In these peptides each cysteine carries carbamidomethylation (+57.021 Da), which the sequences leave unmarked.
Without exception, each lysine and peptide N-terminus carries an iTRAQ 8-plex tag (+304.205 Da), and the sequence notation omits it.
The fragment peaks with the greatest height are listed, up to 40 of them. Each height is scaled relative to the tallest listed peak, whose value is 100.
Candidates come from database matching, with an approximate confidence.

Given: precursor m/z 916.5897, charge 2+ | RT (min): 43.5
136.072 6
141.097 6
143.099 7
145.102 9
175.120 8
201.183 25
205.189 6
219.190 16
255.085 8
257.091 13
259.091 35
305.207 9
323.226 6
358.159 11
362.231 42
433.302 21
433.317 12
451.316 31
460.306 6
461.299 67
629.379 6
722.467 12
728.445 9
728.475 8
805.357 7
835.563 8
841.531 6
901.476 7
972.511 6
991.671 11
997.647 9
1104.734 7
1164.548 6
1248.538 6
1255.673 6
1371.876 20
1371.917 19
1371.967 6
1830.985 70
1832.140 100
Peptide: GVPAVIGVLGTIK
Confidence in the match: 0.99
Other contenders: none
PTMs: only the fixed ones | Chemical formula: C71[13C]14H150N20[15N]2O21 | Bond coverage: 7 of 12 | Order not shown by the fragments: P3-V5, G7-V8, G10-I12
Annotated peaks:
  362.231 b1
  433.302 a2
  451.316 y1
  461.299 b2
  722.467 y4
  728.475 b5
  835.563 y5
  841.531 b6
  997.647 b8
  1104.734 y8
  1371.876 y11

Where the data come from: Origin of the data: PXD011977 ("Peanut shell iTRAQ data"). Source species: Arachis hypogaea. Sample conditions: run type: fraction series; material: shell; extract: high-pH reversed-phase peptide fraction; itraq channels: mixed treatment conditions. Proteins were proteolysed with trypsin. Note that the instrument was TripleTOF 5600.